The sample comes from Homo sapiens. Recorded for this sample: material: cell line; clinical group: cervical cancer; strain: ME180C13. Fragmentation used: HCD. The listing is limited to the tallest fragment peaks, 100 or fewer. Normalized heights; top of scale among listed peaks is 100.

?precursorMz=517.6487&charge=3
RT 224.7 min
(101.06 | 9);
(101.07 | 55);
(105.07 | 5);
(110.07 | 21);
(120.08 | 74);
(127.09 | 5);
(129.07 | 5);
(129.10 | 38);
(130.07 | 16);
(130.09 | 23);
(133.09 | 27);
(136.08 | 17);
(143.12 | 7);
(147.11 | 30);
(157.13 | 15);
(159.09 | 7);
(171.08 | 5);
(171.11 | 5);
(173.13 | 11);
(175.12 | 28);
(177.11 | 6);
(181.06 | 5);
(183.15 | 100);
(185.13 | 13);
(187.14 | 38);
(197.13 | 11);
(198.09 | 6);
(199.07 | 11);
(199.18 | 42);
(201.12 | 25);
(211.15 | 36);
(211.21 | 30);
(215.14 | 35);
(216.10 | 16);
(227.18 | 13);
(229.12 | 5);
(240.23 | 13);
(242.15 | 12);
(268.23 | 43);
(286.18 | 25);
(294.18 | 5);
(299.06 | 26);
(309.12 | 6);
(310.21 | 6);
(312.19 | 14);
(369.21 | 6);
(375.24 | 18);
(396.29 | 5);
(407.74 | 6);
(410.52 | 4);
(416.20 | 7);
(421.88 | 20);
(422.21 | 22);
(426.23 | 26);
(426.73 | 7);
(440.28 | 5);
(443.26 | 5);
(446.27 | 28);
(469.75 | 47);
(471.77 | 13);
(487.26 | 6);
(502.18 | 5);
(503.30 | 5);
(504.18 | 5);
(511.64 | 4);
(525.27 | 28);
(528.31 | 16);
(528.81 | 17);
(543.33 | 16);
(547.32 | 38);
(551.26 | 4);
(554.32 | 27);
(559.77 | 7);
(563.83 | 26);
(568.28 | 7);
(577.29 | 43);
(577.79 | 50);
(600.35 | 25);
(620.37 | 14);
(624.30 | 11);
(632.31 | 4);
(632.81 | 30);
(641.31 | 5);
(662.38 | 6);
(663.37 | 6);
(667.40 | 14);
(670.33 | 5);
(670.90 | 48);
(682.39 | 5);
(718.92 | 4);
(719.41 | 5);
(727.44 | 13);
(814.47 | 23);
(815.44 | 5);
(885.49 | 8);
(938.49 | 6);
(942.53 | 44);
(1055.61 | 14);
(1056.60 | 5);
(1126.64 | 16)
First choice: PLTLALGAFLNHRK (0.99)
Monoisotopic mass: 1549.9093 Da
Error: +9.7 ppm
Explained intensity: 37%
Backbone bonds with an ion: 12 of 13
Protein match: Mitochondrial import receptor subunit TOM40 homolog (TOMM40, O96008)
Location: 336-349
Explained peaks:
- immonium H, 110.07
- immonium F, 120.08
- y(1)-H2O, 129.10
- y(1)-NH3, 130.09
- y(1), 147.11
- a(2), 183.15
- b(2), 211.15
- internal ALG, 242.15
- internal TLA, 286.18
- b(3), 312.19
- y(6)²⁺, 407.74
- y(3), 440.28
- y(7)²⁺, 443.26
- y(8)²⁺, 471.77
- precursor-H2O³⁺, 511.64
- y(9)²⁺, 528.31
- y(9)²⁺ isotope, 528.81
- y(4), 554.32
- y(10)²⁺, 563.83
- y(11)²⁺, 620.37
- y(12)-NH3²⁺, 662.38
- y(5), 667.40
- y(12)²⁺, 670.90
- y(13)²⁺, 727.44
- y(6), 814.47
- y(8), 942.53
- y(9), 1055.61